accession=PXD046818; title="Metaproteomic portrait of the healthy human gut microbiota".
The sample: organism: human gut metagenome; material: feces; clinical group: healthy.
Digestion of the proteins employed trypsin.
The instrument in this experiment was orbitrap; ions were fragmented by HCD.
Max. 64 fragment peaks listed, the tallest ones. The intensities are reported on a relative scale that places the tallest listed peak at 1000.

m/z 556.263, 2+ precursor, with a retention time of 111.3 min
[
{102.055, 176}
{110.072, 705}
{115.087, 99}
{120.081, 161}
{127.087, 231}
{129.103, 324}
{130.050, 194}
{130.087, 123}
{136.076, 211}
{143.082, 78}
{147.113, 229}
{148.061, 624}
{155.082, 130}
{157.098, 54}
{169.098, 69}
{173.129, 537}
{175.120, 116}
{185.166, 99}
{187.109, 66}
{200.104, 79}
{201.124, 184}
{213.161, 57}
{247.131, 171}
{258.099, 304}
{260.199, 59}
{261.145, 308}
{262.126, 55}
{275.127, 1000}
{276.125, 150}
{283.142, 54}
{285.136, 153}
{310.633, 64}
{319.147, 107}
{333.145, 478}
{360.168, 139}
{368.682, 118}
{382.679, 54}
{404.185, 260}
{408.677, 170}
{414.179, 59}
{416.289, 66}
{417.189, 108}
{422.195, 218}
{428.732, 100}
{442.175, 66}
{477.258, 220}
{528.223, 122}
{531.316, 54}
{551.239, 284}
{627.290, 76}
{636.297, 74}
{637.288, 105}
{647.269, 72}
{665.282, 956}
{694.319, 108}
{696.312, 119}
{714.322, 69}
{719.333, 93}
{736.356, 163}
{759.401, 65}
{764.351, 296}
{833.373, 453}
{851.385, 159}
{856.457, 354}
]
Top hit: HHFENVSIE (confident)
Mods: none | Chemical formula: C49H70N14O16 | Monoisotopic mass: 1110.5094 Da | Bond coverage: 7 of 8 | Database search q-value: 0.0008 | Precursor neutral mass: 1110.511 Da
Interpreted peaks: {"102.055": "E immonium", "110.072": "H immonium", "120.081": "F immonium", "130.050": "y1-18", "148.061": "y1", "169.098": "VS-18 internal", "173.129": "SI-28 internal", "187.109": "VS internal", "201.124": "SI internal", "247.131": "a2", "261.145": "y2", "275.127": "b2", "276.125": "b4(2+)", "285.136": "HF internal", "333.145": "b5(2+)", "382.679": "b6(2+)", "404.185": "b3-18", "414.179": "HFE internal", "417.189": "b7-18(2+)", "422.195": "b3", "528.223": "HFEN internal", "551.239": "b4", "637.288": "a5", "647.269": "b5-18", "665.282": "b5", "736.356": "a6", "764.351": "b6", "833.373": "b7-18", "851.385": "b7"}